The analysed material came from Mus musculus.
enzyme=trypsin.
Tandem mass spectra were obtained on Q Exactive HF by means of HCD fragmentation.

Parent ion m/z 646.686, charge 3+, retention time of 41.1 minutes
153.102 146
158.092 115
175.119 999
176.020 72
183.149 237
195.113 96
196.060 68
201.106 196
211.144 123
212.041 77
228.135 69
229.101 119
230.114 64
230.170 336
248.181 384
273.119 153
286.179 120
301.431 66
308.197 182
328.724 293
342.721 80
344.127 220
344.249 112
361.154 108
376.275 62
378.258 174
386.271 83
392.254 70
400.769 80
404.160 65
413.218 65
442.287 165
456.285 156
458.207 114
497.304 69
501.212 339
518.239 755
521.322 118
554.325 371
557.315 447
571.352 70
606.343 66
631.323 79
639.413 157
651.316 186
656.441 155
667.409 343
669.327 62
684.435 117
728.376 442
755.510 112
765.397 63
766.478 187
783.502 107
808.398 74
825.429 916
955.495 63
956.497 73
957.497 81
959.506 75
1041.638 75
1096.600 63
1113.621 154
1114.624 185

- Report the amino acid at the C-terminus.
  R, that is, arginine.

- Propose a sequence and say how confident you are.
  (tmt)-RQGIVQSDPPIPMDR
ID confidence: almost certain
Close rivals: none

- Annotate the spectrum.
  158.092 [y1-NH3] | 175.119 [y1] | 183.149 [internal PI-CO] | 195.113 [internal PP] | 201.106 [internal PM-CO] | 211.144 [internal PI] | 228.135 [internal VQ] | 229.101 [internal PM] | 230.170 [whole tag] | 273.119 [y2-NH3] | 286.179 [b3²⁺] | 308.197 [internal PPI] | 342.721 [b4²⁺] | 344.127 [internal PMD] | 386.271 [b1] | 392.254 [b5²⁺] | 404.160 [y3-NH3] | 413.218 [y7²⁺] | 456.285 [b6²⁺] | 497.304 [b2-NH3] | 501.212 [y4-NH3] | 518.239 [y4] | 554.325 [b3-NH3] | 557.315 [b8²⁺] | 571.352 [b3] | 631.323 [y5] | 651.316 [internal PPIPMD] | 656.441 [a4] | 667.409 [b4-NH3] | 684.435 [b4] | 728.376 [y6] | 755.510 [a5] | 766.478 [b5-NH3] | 783.502 [b5] | 808.398 [y7-NH3] | 825.429 [y7] | 1096.600 [b8-NH3] | 1113.621 [b8] | 1114.624 [b8 M+1]

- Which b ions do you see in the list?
  b1, b3, b4, b5, b6 and b8.

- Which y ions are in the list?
  y1, y4, y5, y6 and y7.

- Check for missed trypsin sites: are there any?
  1: after R1.

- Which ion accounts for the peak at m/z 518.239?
  m/z 518.239, ion y4, the last 4 residues (PMDR), charge 1+.